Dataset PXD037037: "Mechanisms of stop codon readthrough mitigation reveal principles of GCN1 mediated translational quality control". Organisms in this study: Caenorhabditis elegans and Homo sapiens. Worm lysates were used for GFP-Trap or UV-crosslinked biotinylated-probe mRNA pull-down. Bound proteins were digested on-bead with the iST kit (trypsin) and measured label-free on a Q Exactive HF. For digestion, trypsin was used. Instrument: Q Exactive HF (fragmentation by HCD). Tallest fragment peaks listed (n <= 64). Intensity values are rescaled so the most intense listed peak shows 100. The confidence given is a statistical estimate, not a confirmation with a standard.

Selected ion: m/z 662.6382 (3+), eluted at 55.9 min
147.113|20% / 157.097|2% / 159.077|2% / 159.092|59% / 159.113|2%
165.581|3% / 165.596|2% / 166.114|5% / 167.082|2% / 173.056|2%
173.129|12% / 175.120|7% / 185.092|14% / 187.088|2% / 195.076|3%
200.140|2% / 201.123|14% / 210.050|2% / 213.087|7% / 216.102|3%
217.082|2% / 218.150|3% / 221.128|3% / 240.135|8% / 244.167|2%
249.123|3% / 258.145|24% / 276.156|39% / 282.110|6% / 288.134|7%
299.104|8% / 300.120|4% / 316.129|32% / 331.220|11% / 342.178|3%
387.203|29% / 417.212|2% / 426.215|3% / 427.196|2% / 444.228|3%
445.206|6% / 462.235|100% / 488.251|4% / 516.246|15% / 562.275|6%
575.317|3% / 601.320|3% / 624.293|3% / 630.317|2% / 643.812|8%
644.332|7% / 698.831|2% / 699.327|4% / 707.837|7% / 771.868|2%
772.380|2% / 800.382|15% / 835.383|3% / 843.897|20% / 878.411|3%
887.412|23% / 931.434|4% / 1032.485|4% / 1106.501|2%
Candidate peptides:
1. DPSSGQQYSYQEAVDRR (confident)
PTMs: none | Molecular formula: C82H124N26O32 | Precursor error: +2.7 ppm | Share of listed intensity explained: 25% | Bond coverage: 10 of 16 | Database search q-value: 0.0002 | Neutral mass: 1984.893 Da
Assignments: 175.12 y1 +R | 331.22 y2 +R | 166.11 y2 2+ | 562.28 y9 2+ | 643.81 y10 2+ +Y | 707.84 y11 2+ +Q | 771.87 y12 2+ +Q | 800.38 y13 2+ +G | 843.90 y14 2+ +S | 887.41 y15 2+ +S | 624.29 y16 3+ +P | 213.09 b2 +DP | 300.12 b3 +S | 698.83 y11-H2O 2+ | 699.33 y11-NH3 2+ | 835.38 y14-NH3 2+ | 878.41 y15-H2O 2+ | 195.08 b2-H2O | 282.11 b3-H2O | 185.09 a2